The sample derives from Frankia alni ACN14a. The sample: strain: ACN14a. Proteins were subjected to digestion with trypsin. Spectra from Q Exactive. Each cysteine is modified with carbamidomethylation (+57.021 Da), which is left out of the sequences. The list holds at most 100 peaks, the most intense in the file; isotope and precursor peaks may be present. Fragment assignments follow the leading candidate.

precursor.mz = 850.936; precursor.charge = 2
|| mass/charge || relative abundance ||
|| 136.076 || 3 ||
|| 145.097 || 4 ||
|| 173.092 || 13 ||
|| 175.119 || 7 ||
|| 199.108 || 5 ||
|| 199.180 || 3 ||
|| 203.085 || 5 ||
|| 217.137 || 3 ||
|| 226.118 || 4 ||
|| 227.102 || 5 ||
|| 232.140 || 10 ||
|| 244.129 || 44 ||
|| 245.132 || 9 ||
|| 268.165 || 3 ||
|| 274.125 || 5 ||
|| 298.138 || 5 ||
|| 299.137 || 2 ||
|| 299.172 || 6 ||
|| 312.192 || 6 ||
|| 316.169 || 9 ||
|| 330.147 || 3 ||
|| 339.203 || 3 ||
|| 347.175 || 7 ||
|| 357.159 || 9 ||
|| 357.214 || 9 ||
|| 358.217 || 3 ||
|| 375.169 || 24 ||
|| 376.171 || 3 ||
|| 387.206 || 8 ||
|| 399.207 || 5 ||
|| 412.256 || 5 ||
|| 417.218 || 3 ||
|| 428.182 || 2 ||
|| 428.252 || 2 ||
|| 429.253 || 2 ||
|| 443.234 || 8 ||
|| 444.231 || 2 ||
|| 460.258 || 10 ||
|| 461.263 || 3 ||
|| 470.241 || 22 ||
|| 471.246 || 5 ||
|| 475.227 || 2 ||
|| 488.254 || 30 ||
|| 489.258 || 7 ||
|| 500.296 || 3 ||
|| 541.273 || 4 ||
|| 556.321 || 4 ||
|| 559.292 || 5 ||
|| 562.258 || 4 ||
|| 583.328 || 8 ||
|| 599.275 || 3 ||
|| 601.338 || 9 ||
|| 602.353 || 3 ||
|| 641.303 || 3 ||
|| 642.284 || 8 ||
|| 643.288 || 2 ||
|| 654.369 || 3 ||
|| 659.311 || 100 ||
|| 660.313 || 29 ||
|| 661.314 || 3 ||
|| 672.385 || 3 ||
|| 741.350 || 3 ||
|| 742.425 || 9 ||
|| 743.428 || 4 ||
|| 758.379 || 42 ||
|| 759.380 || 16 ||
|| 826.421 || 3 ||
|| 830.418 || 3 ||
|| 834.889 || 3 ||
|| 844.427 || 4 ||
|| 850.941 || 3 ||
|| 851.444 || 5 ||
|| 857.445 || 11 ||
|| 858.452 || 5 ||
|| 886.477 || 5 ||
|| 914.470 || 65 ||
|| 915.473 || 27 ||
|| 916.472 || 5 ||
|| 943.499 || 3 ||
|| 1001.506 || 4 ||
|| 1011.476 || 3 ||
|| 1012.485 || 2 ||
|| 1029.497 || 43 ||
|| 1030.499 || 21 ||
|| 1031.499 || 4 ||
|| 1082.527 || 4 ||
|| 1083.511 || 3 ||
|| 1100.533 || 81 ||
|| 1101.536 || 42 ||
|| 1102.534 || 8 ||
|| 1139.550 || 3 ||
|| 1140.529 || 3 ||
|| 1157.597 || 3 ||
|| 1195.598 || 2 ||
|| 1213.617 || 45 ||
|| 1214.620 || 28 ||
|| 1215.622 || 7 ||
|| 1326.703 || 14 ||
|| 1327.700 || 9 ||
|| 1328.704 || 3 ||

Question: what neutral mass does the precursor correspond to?
First m/z − 1.00728, then × 2: 1699.857 Da.

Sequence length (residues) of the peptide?
17 residues long.

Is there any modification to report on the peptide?
Negative.

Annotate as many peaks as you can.
175.12,y1 +R
232.14,y2 +G
475.23,y4 +NE
562.26,y5 +S
659.31,y6 +P
758.38,y7 +V
857.45,y8 +V
914.47,y9 +G
1029.50,y10 +D
1100.53,y11 +A
1213.62,y12 +I
1326.70,y13 +L
173.09,b2 +TA
244.13,b3 +A
375.17,b4 +M
488.25,b5 +L
601.34,b6 +I
844.43,b9 +ADG
943.50,b10 +V
641.30,y6-H2O
642.28,y6-NH3
741.35,y7-NH3
1082.53,y11-H2O
1083.51,y11-NH3
1195.60,y12-H2O
226.12,b3-H2O
357.16,b4-H2O
470.24,b5-H2O
583.33,b6-H2O
654.37,b7-H2O
826.42,b9-H2O
145.10,a2
347.18,a4
460.26,a5
850.94,p++
203.09,int AM
217.14,int ML-CO
245.13,int ML
299.14,int PSN
316.17,int AML
358.22,int MLI
387.21,int AAML
429.25,int AMLI
376.17,b4 isotope
461.26,a5 isotope
471.25,b5-H2O isotope
489.26,b5 isotope
643.29,y6-NH3 isotope
660.31,y6 isotope
661.31,y6 2nd isotope
759.38,y7 isotope
851.44,p++ isotope
858.45,y8 isotope
915.47,y9 isotope
916.47,y9 2nd isotope
1030.50,y10 isotope
1031.50,y10 2nd isotope
1101.54,y11 isotope
1102.53,y11 2nd isotope
1214.62,y12 isotope
1215.62,y12 2nd isotope
1327.70,y13 isotope
1328.70,y13 2nd isotope

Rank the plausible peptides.
TAAMLIADGVVPSNEGR
P(correct): 99%
Next best: none in contention

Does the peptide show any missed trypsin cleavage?
None present.

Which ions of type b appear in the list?
b2, b3, b4, b5, b6, b9 and b10.

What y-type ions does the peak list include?
y1, y2, y4, y5, y6, y7, y8, y9, y10, y11, y12 and y13.